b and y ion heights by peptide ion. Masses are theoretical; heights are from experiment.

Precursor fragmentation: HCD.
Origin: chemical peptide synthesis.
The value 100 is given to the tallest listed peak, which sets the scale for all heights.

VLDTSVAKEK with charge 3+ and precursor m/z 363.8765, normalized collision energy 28
147.113	21	y1
213.160	22	b2
276.155	17	y2
328.187	4	b3
331.198	16	y6^2
381.721	51	y7^2
404.250	21	y3
439.235	82	y8^2
475.287	80	y4
495.777	67	y9^2
574.356	51	y5
661.388	100	y6
762.436	52	y7
877.463	36	y8

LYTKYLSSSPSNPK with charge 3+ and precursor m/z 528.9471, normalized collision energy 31
147.113	22	y1
244.166	30	y2
271.650	38	y5^2
277.155	32	b2
358.208	4	y3
445.241	15	y4
506.297	5	b4
542.293	100	y5
604.320	16	y11^2
629.325	26	y6
654.843	37	y12^2
669.361	25	b5
716.357	31	y7
736.375	52	y13^2
803.389	41	y8
916.473	23	y9
1079.537	44	y10

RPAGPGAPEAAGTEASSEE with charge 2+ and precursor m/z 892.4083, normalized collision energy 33
148.060	19	y1
254.161	13	b2
277.103	18	y2
325.198	13	b3
364.135	18	y3
382.220	13	b4
417.217	18	b9^2
451.167	11	y4
452.735	51	b10^2
488.254	41	b11^2
516.765	31	b12^2
522.204	9	y5
536.294	11	b6
567.289	28	b13^2
607.331	100	b7
631.810	23	b14^2
651.247	2	y6
667.328	14	b15^2
704.384	3	b8
710.844	4	b16^2
754.360	2	b17^2
833.426	62	b9
880.353	2	y9
904.464	56	b10
975.501	74	b11
1032.522	39	b12
1133.570	28	b13
1177.485	6	y12
1262.612	56	b14
1333.650	34	b15
1420.682	20	b16
1507.714	5	b17

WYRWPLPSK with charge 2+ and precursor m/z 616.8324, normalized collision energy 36
147.113	38	y1
234.145	48	y2
331.198	93	y3
346.669	2	b4^2
350.150	2	b2
395.195	20	b5^2
444.282	2	y4
451.737	1	b6^2
506.251	37	b3
523.793	2	y8^2
541.334	2	y5
692.330	20	b4
727.414	2	y6
789.383	11	b5
883.515	13	y7
902.467	100	b6
1046.578	14	y8
1086.552	4	b8

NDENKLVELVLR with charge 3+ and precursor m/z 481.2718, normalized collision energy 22
175.119	14	y1
194.139	4	y3^2
230.077	31	b2
250.681	16	y4^2
288.203	37	y2
301.132	1	b5^2
315.203	10	y5^2
357.674	9	b6^2
359.120	6	b3
364.737	12	y6^2
387.271	65	y3
407.209	11	b7^2
421.279	1	y7^2
471.730	19	b8^2
473.163	4	b4
485.326	5	y8^2
500.355	71	y4
528.272	7	b9^2
542.348	26	y9^2
577.806	2	b10^2
601.258	13	b5
606.869	62	y10^2
629.398	100	y5
664.383	43	y11^2
714.342	32	b6
728.466	18	y6
813.410	11	b7
841.551	6	y7
942.453	10	b8
969.646	1	y8
1055.537	2	b9
1154.605	1	b10

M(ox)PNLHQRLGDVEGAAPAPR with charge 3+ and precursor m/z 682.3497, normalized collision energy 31
175.119	30	y1
220.634	11	y4^2
245.095	18	b2
440.262	39	y4
447.224	10	b7^2
503.766	9	b8^2
511.299	18	y5
582.336	9	y6
589.790	31	b10^2
609.281	15	b5
639.357	62	y7
654.855	19	y13^2
703.846	14	b12^2
718.884	38	y14^2
767.875	11	b14^2
768.400	24	y8
787.413	100	y15^2
803.394	25	b15^2
843.955	50	y16^2
867.468	35	y9
900.977	40	y17^2
949.503	41	y18^2
1039.517	11	y11

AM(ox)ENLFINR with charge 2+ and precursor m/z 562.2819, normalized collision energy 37
175.119	32	y1
219.080	37	b2
289.162	32	y2
348.122	7	b3
402.246	44	y3
462.165	4	b4
549.314	83	y4
575.249	3	b5
662.398	41	y5
776.441	58	y6
905.484	100	y7

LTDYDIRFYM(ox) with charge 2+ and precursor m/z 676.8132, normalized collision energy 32
166.053	52	y1
215.139	49	b2
329.117	21	y2
330.166	23	b3
476.185	8	y3
608.256	5	b5
632.286	37	y4
745.370	100	y5
860.397	84	y6
877.441	13	b7
1023.460	57	y7
1138.487	89	y8
1187.573	4	b9
1239.535	32	y9

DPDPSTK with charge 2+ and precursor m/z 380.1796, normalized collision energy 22
147.113	13	y1
213.087	29	b2
216.626	1	y4^2
248.160	6	y2
274.140	5	y5^2
322.666	100	y6^2
328.114	30	b3
335.193	4	y3
432.245	77	y4
547.272	47	y5
613.246	1	b6
644.325	7	y6

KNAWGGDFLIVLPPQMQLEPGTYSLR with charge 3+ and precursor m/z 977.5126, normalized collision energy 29
175.119	3	y1
288.203	1	y2
314.182	1	b3
375.235	2	y3
397.214	2	y7^2
495.246	4	b9^2
500.262	2	b4
538.298	3	y4
551.788	7	b10^2
601.322	4	b11^2
657.864	1	b12^2
696.367	4	y6
729.331	2	b7
760.382	6	y13^2
793.420	29	y7
808.909	100	y14^2
865.451	5	y15^2
876.400	4	b8
884.466	1	b16^2
922.463	12	y8
989.484	15	b9
1035.547	7	y9
1102.568	16	b10
1146.596	1	b21^2
1163.605	5	y10
1201.636	14	b11
1294.646	3	y11
1314.720	26	b12
1519.757	8	y13
1616.810	18	y14
1729.894	1	y15

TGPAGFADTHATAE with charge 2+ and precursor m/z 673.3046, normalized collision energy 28
148.060	7	y1
159.076	5	b2
219.098	10	y2
256.129	23	b3
320.145	4	y3
327.166	17	b4
384.188	8	b5
391.182	2	y4
478.217	2	b10^2
510.225	1	y10^2
513.736	5	b11^2
528.241	6	y5
531.256	9	b6
545.744	1	y11^2
564.259	9	b12^2
594.270	100	y12^2
599.778	5	b13^2
602.293	2	b7
622.781	16	y13^2
629.289	12	y6
717.320	2	b8
744.316	10	y7
815.353	23	y8
818.368	1	b9
955.427	2	b10
962.421	15	y9
1019.443	35	y10
1026.464	4	b11
1090.480	11	y11
1127.512	3	b12
1187.533	3	y12
1198.549	1	b13
1244.554	1	y13

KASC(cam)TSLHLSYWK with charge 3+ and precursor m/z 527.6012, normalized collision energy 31
147.113	73	y1
200.139	11	b2
333.192	38	y2
417.219	53	y6^2
443.216	54	b8^2
496.255	15	y3
499.758	26	b9^2
543.274	42	b10^2
567.801	10	y9^2
583.287	60	y4
624.806	14	b11^2
635.282	16	b6
647.816	27	y10^2
691.332	76	y11^2
696.372	73	y5
717.845	22	b12^2
726.851	100	y12^2
748.366	51	b7
833.430	50	y6
885.425	6	b8
946.515	14	y7
1033.547	16	y8
1134.594	16	y9